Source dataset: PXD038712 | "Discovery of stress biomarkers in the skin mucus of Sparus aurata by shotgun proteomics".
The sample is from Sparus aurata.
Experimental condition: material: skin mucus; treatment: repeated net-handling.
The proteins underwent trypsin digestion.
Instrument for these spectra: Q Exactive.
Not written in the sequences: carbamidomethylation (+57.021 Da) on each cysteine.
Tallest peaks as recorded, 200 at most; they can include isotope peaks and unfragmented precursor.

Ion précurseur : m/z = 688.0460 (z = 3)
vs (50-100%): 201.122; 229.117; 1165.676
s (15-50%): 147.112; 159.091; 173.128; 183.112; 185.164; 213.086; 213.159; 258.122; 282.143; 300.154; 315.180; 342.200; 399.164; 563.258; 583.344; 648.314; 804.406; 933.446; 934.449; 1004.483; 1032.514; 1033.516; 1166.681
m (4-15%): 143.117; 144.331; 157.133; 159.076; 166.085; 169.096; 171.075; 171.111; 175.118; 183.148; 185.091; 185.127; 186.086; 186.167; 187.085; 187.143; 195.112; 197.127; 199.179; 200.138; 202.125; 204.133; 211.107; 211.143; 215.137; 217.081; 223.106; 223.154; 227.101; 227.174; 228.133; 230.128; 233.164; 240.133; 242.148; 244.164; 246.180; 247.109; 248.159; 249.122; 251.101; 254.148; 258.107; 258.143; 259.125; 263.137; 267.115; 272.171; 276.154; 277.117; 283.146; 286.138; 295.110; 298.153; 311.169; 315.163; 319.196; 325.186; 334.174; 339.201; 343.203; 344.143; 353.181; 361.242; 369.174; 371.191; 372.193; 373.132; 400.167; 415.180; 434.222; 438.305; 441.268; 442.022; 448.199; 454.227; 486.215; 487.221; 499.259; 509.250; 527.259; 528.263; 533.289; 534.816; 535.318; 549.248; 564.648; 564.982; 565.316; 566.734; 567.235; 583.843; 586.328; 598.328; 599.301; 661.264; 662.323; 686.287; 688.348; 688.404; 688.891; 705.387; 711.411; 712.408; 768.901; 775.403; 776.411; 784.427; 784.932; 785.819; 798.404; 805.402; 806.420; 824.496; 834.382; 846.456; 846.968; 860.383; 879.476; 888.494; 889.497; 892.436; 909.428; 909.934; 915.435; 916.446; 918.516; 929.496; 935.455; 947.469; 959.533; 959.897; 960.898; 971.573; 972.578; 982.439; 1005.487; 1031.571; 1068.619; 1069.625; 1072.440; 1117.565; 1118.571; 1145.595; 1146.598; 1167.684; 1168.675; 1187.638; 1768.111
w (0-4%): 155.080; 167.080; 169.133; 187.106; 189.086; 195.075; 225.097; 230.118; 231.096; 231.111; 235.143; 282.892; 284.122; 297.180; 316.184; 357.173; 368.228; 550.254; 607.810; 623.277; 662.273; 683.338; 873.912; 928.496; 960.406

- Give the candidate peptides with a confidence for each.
  EVAAPDWKPPPEATLVLTK (confidence 0.99)

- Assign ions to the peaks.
  y1: 147.112
imm. W: 159.091
a2: 201.122
a2 M+1: 202.125
b2-H2O: 211.107
b2: 229.117
b2 M+1: 230.118
internal AAP: 240.133
internal VAA: 242.148
y2: 248.159
b3-H2O: 282.143
b3-H2O M+1: 283.146
internal APD: 284.122
b3: 300.154
internal VAAP: 339.201
b4-H2O: 353.181
y3: 361.242
b4: 371.191
internal PDW: 399.164
internal PDW M+1: 400.167
internal PDWK: 527.259
internal PDWK M+1: 528.263
y10++: 534.816
y10++ M+1: 535.318
y11++: 583.344
y11++ M+1: 583.843
y9: 971.573
y9 M+1: 972.578
y10: 1068.619
y10 M+1: 1069.625
y11: 1165.676
y11 M+1: 1166.681
y11 M+2: 1167.684